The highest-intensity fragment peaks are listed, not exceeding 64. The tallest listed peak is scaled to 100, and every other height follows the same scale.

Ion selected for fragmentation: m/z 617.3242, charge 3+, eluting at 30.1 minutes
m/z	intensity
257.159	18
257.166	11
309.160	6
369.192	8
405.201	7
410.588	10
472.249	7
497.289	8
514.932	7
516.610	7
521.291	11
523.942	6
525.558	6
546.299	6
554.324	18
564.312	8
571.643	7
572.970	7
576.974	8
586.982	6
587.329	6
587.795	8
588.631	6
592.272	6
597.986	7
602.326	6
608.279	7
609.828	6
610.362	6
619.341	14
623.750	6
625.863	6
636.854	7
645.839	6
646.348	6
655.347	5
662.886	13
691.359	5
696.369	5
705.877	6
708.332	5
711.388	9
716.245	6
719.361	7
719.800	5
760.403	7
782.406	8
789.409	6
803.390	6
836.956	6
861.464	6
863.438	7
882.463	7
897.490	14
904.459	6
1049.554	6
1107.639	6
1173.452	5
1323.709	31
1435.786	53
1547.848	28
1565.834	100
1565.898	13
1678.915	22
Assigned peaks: y3 +EEK at 405.20, y7 at 897.49, y9 +PI at 1107.64, y9++ at 554.32, y11 +SE at 1323.71, y13 +EL at 1565.83, y14 +L at 1678.92, y10-H2O++ at 609.83, y13-H2O at 1547.85, a2 at 257.16
Interpretation: (+57.02)-NLELSEPIKQHVEEK
ID confidence: 0.30
Could also be: NLE(+57.02)LSEPIKQHVEEK (0.05)

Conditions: The sample was sourced from Arabidopsis thaliana. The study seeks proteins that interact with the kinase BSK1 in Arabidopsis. Enzyme: trypsin. Mass spectrometer timsTOF Pro, fragmentation CID.